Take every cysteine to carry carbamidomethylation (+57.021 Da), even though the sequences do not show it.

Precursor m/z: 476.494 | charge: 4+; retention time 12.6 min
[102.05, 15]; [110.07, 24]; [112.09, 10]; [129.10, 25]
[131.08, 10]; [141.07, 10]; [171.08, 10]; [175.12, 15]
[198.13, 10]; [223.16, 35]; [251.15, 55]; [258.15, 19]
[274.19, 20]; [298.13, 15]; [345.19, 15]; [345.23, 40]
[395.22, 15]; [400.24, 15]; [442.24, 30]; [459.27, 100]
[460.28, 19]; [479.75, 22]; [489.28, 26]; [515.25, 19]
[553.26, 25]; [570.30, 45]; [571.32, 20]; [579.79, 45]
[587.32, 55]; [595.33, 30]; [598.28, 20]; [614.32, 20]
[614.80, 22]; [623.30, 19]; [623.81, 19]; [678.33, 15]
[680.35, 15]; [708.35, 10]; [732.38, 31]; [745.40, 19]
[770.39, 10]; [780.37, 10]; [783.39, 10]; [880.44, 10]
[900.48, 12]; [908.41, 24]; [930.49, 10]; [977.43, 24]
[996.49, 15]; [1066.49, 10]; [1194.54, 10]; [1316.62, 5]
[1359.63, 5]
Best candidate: HLTSRHPEAESAQNAVR
Chance of being right: 0.99
PTMs: none
Elemental formula: C78H127N29O27
Theoretical neutral mass: 1901.9456 Da
Bonds covered: 11 of 16
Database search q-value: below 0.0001
Fragment ions: 459.27 y4, 251.15 b2, 587.32 y5, 570.30 y5-NH3, 579.79 b10 2+, 345.23 y3, 223.16 a2, 732.38 b6, 442.24 y4-NH3, 595.33 b5, 110.07 Imm-H, 479.75 b8 2+, 614.80 b11-NH3 2+, 274.19 y2, 623.30 b11 2+, 745.40 y7, 102.05 Imm-E, 175.12 y1, 345.19 int TSR, 1316.62 b12

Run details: Sample from Cyprinus carpio. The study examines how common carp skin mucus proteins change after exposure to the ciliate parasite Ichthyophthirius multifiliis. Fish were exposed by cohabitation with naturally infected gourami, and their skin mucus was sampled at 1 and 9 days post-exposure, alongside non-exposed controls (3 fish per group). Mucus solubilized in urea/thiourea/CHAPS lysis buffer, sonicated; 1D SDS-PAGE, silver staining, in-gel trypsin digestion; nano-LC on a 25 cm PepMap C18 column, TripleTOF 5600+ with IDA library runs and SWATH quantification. Sample conditions: material: skin mucus; treatment: non-exposed control; group: non-exposed control. enzyme=trypsin. Instrument = TripleTOF 5600.